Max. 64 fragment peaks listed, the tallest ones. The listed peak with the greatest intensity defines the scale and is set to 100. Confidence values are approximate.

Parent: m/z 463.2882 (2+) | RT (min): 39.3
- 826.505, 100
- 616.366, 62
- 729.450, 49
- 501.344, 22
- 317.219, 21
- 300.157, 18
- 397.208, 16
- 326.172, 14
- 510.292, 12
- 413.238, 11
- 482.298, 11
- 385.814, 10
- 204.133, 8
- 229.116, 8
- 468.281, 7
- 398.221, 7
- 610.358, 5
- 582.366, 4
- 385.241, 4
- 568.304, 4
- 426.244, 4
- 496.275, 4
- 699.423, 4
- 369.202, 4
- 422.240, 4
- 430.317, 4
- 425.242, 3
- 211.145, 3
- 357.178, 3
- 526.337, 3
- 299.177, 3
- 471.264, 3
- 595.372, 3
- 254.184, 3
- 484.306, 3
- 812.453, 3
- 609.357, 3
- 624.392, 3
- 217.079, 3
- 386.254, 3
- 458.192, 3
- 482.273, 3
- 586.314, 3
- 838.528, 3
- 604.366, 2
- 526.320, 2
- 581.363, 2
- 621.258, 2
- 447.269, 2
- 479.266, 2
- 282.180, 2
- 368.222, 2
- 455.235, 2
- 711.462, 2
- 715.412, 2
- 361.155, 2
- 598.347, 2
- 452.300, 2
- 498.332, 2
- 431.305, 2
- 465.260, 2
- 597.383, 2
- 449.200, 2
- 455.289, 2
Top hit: VPLDAILGK [99%]
Calculated monoisotopic mass: 924.5644 Da
Explained intensity: 70%
Cleavages seen: 7 of 8
Protein match: Low-affinity zinc transport protein (CCNA_00323, A0A0H3C3B1)
Position in protein: 195-203
Species: Caulobacter vibrioides
Measured neutral mass: 924.562 Da
Termini: one end was not made by the enzyme
Stretches of unproven order: G8-K9
Labelled peaks: y2 204.133 | y3 317.219 | y5 501.344 | y6 616.366 | y7 729.450 | y8 826.505 | b4 425.242 | b5 496.275 | b6 609.357 | y5-17 484.306 | y6-18 598.347 | a5 468.281 | a6 581.363 | internal PL 211.145 | internal LDA 300.157 | internal PLD 326.172 | internal PLDA 397.208 | internal LDAI 413.238 | internal PLDAI 510.292

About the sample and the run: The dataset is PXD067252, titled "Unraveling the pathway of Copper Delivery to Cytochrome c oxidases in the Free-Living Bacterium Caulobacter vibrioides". The material is from Caulobacter vibrioides NA1000. Sample conditions: strain: NA1000; material: whole cells. Protease used: trypsin. Instrument used: timsTOF Pro.